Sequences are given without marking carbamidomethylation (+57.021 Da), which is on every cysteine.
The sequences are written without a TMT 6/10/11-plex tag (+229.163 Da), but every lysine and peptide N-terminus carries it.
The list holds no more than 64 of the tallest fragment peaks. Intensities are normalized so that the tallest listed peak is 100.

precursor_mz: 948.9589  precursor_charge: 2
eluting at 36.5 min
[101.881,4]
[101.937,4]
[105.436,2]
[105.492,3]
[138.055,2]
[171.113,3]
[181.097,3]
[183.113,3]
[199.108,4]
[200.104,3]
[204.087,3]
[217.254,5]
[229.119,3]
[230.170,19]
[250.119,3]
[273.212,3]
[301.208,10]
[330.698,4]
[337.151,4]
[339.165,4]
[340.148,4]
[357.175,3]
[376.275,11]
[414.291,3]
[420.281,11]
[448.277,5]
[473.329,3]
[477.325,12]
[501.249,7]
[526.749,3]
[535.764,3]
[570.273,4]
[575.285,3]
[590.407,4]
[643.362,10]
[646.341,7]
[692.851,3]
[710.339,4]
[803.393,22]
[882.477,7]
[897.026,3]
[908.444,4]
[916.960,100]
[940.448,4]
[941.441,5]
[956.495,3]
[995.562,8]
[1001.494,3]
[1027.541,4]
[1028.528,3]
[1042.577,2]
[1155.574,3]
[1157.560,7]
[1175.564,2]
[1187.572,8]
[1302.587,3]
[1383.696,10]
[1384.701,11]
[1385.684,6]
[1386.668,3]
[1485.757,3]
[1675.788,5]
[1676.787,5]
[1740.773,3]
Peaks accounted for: 916.960 precursor-CH4SO²⁺, 230.170 tag ion, 477.325 y2, 376.275 y1, 420.281 a2, 301.208 b1, 1187.572 y7, 646.341 b4-CH4SO, 448.277 b2, 590.407 y3, 1027.541 y6, 710.339 b4, 940.448 precursor-NH3²⁺, 273.212 a1, 1302.587 y8
Suggested sequence: AFM(+15.99)DCCNYITK
Reliability: very strong, 99%
Formula: C76[13C]8H131N17[15N]2O24S3; Matched intensity: 48%; Cleavages seen: 8 of 10; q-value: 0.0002; Protein: Complement C3 (C3, P01026); Position in protein: 723-733; Measured neutral mass: 1895.903 Da; Residues the ladder does not order: C6-Y8

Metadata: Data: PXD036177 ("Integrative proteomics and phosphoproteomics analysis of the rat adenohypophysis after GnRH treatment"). The sample was obtained from Rattus norvegicus. Digested with trypsin. Acquisition details: instrument Q Exactive HF, fragmentation HCD.